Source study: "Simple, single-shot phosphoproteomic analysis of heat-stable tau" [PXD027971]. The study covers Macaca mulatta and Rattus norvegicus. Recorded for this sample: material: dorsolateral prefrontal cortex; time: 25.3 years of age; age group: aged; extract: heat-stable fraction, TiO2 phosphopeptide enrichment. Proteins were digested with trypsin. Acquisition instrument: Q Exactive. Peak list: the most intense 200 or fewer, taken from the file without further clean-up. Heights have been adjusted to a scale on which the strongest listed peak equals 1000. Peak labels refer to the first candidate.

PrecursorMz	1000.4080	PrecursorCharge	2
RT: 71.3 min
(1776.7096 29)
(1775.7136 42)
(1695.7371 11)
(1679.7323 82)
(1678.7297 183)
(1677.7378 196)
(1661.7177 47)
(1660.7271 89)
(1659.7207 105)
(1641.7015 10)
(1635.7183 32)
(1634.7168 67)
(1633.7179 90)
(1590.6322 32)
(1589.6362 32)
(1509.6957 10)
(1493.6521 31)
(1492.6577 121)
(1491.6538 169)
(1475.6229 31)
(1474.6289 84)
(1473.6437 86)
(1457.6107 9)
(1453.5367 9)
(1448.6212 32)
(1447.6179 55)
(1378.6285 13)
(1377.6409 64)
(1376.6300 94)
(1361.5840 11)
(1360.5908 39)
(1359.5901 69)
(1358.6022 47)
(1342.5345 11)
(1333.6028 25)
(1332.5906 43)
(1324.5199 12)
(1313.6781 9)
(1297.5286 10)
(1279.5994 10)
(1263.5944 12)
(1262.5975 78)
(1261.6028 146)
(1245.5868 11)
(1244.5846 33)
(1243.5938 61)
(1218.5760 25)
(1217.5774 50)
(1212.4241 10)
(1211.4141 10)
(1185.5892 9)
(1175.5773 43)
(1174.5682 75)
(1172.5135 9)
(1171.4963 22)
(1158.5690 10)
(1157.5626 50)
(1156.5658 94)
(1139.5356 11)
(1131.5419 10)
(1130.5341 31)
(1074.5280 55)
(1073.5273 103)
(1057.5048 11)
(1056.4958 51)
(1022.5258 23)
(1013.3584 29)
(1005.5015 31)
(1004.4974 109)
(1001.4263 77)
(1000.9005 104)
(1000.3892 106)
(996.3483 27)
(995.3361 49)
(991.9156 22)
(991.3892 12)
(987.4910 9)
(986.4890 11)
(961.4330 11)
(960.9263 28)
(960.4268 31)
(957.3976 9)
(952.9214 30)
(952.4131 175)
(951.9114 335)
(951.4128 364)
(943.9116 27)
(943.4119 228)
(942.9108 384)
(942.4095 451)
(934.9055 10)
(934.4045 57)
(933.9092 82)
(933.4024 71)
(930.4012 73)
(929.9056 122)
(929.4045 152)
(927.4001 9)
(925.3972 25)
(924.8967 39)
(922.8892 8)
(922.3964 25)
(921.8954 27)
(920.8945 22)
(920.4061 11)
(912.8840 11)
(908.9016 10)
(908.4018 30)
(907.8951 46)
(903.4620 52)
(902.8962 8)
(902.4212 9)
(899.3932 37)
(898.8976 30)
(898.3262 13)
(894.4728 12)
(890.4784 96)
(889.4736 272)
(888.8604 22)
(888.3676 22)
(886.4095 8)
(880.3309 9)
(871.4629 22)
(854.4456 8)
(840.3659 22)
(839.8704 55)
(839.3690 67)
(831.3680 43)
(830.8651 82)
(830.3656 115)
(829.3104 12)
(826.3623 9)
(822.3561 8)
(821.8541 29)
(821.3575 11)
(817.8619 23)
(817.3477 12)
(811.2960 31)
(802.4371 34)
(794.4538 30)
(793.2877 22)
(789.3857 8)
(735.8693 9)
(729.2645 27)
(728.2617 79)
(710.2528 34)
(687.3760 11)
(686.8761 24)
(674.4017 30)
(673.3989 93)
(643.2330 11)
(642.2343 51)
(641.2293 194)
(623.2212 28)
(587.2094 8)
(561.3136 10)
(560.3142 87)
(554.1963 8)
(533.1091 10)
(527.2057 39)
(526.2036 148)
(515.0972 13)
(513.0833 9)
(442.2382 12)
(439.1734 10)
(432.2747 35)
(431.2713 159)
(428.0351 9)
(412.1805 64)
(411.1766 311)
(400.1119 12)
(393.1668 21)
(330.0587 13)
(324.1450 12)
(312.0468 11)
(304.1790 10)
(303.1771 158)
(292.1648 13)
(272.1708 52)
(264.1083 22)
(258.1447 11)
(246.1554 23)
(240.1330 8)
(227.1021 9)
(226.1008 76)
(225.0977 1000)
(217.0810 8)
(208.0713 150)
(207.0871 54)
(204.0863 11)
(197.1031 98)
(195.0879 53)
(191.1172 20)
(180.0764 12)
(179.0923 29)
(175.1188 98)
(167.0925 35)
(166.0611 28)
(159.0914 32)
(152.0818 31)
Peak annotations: 175.1188 y1 +R; 246.1554 y2 +A; 303.1771 y3 +G; 431.2713 y4 +K; 560.3142 y5 +E; 673.3989 y6 +L; 802.4371 y7 +E; 889.4736 y8 +S; 1004.4974 y9 +D; 1171.4963 y10 +S(+79.97); 1589.6362 y14; 1775.7136 y15 +W; 225.0977 b2 +SH; 411.1766 b3 +W; 526.2036 b4 +D; 641.2293 b5 +D; 728.2617 b6 +S; 829.3104 b7 +T; 871.4629 y8-18; 986.4890 y9-18; 1073.5273 y10-98; 1174.5682 y11-98; 1261.6028 y12-98; 1376.6300 y13-98; 1491.6538 y14-98; 1677.7378 y15-98; 839.3690 y15-98^2; 907.8951 y16-98^2; 207.0871 b2-18; 393.1668 b3-18; 623.2212 b5-18; 710.2528 b6-18; 811.2960 b7-18; 898.3262 b8-98; 1013.3584 b9-98; 197.1031 a2; 951.4128 precursor-98^2; 991.3892 precursor-18^2; 217.0810 int(SE); 240.1330 int(EK-18); 258.1447 int(EK); 324.1450 int(HW); 439.1734 int(HWD); 554.1963 int(HWDD); 159.0914 imm(W); 226.1008 b2+i; 227.1021 b2+2i; 304.1790 y3+i; 412.1805 b3+i; 432.2747 y4+i; 527.2057 b4+i; 561.3136 y5+i; 642.2343 b5+i; 643.2330 b5+2i; 674.4017 y6+i; 729.2645 b6+i; 839.8704 y15-98^2+i; 840.3659 y15-98^2+2i; 890.4784 y8+i; 908.4018 y16-98^2+i; 908.9016 y16-98^2+2i; 951.9114 precursor-98^2+i; 952.4131 precursor-98^2+2i; 952.9214 precursor-98^2+3i; 987.4910 y9-18+i; 1005.5015 y9+i; 1074.5280 y10-98+i; 1175.5773 y11-98+i; 1262.5975 y12-98+i; 1263.5944 y12-98+2i; 1377.6409 y13-98+i; 1492.6577 y14-98+i; 1493.6521 y14-98+2i; 1590.6322 y14+i; 1678.7297 y15-98+i; 1679.7323 y15-98+2i; 1776.7096 y15+i
Putative IDs:
  SHWDDSTS(+79.97)DSELEKGAR, almost certain
Error: +2.9 ppm
Neutral mass: 1998.801 Da